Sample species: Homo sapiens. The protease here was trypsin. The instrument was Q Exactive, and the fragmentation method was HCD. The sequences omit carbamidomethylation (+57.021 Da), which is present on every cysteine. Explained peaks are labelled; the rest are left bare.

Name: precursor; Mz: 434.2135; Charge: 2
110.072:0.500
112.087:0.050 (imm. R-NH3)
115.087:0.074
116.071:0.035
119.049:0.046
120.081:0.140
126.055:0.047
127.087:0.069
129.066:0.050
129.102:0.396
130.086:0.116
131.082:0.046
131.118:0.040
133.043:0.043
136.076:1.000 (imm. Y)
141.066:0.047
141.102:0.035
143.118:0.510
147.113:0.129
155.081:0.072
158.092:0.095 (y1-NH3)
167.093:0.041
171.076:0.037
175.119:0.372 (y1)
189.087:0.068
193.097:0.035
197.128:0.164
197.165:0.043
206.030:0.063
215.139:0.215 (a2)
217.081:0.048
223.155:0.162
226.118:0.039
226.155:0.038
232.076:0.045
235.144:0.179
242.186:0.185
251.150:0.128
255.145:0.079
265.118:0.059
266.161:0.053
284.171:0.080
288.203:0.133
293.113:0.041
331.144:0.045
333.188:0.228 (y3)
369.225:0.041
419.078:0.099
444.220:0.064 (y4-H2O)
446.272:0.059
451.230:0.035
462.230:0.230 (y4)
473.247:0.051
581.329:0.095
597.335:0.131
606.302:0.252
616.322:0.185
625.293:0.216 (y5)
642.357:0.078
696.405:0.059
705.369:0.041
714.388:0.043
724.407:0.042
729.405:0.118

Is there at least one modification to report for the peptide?
No, none.

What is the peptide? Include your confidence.
* ELYESAR, probability 0.95

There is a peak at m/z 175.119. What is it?
m/z 175.119, ion y1, the last residue (R), charge 1+.

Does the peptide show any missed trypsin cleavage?
Missed cleavages: none.

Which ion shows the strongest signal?
For m/z 136.076, the assignment is imm. Y: the immonium ion of tyrosine.